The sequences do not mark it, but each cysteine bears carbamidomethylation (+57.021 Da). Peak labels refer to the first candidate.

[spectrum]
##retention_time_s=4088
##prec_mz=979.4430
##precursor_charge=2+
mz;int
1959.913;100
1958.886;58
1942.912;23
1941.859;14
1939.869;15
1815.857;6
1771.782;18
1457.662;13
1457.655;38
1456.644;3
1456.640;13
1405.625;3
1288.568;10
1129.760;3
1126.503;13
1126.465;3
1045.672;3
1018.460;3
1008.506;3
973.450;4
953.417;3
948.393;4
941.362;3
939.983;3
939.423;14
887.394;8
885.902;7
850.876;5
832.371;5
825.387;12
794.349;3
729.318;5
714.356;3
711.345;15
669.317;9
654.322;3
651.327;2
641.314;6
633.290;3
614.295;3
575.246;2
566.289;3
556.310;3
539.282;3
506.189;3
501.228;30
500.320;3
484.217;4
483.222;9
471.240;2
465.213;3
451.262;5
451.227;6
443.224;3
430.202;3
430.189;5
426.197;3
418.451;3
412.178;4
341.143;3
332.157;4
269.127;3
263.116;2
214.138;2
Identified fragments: y(3) (451.227) | y(4) (614.295) | y(5) (711.345) | y(6) (825.387) | y(7) (939.423) | y(9) (1288.568) | y(11) (1456.644)
Ranking:
#1 IEDGSPAYWNNPYFER: probable
Elemental formula: C90H120N22O28 | Calculated monoisotopic mass: 1956.8642 Da | Error: +3.7 ppm | Share of listed intensity explained: 11% | Bonds covered: 7 of 15 | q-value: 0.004 | Order taken from the database: I1-S5, P6-A7, Y8-W9, F14-R16

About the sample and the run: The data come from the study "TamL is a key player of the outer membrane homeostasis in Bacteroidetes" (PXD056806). The sample comes from Flavobacterium johnsoniae. Sample details: medium: CYE medium. Protease for the digest: trypsin. Acquisition was done on timsTOF Pro.